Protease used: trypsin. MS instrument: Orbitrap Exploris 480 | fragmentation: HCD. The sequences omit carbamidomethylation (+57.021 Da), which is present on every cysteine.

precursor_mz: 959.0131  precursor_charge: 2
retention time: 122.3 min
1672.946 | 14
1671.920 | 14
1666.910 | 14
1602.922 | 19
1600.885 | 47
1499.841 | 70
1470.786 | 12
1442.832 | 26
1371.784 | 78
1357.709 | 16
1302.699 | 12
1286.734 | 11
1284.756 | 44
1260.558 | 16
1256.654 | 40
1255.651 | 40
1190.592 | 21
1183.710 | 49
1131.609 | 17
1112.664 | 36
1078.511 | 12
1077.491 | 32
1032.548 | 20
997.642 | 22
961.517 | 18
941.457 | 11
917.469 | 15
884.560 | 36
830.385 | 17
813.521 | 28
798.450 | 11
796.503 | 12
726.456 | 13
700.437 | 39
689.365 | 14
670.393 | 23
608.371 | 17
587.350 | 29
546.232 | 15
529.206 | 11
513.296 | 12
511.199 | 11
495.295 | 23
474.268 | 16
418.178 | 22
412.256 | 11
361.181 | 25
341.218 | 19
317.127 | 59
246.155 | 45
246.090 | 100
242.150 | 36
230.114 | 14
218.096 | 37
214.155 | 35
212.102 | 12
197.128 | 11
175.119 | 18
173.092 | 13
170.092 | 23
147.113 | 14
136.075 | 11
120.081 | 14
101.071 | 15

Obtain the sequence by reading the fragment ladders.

Neutral mass 1916.012 Da (precursor m/z 959.0131, 2+).

y ladder, starting at 19.018 for water plus a proton, read from the C-terminus:
y1 175.119: +156.101 = R
y2 246.155: +71.036 = A
y3 361.181: +115.026 = D
y4 474.268: +113.087 = L/I
y5 587.350: +113.082 = L/I
y6 700.437: +113.087 = L/I
y7 813.521: +113.084 = L/I
y8 884.560: +71.039 = A
y9 997.642: +113.082 = L/I
y10 1112.664: +115.022 = D
y11 1183.710: +71.046 = A
y12 1284.756: +101.046 = T
y13 1371.784: +87.028 = S
y14 1442.832: +71.048 = A
y15 1499.841: +57.009 = G
y16 1600.885: +101.044 = T
y17 1671.920: +71.035 = A
Remaining mass between the last y ion and MH+: 245.10 = a gap (could be M + N, in either order)

b ladder from the N-terminus, baseline proton = 1.007:
b2 246.090: +245.083 = a gap (could be M + N, in either order)
b3 317.127: +71.037 = A
b4 418.178: +101.051 = T
b 546.232: +128.054 = a gap (could be Q, or A + G, in either order)

From these steps alone: [245.083]ATGASTADLALLLLDAR. Mass does not tell L from I, so L stands for either.

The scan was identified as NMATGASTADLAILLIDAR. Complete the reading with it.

Gap 245.083 -> NM (245.083)
Calculated mass 1916.004 Da; observed 1916.012 Da.

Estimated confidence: 0.99
Fragment annotation: 173.092 = int(AT), 175.119 = y1, 212.102 = int(ATG-H2O), 218.096 = a2, 230.114 = int(ATG), 246.090 = b2, 246.155 = y2, 317.127 = b3, 361.181 = y3, 418.178 = b4, 474.268 = y4, 529.206 = b6-NH3, 546.232 = b6, 587.350 = y5, 700.437 = y6, 796.503 = y7-NH3, 813.521 = y7, 884.560 = y8, 997.642 = y9, 1112.664 = y10, 1183.710 = y11, 1284.756 = y12, 1371.784 = y13, 1442.832 = y14, 1499.841 = y15, 1600.885 = y16, 1671.920 = y17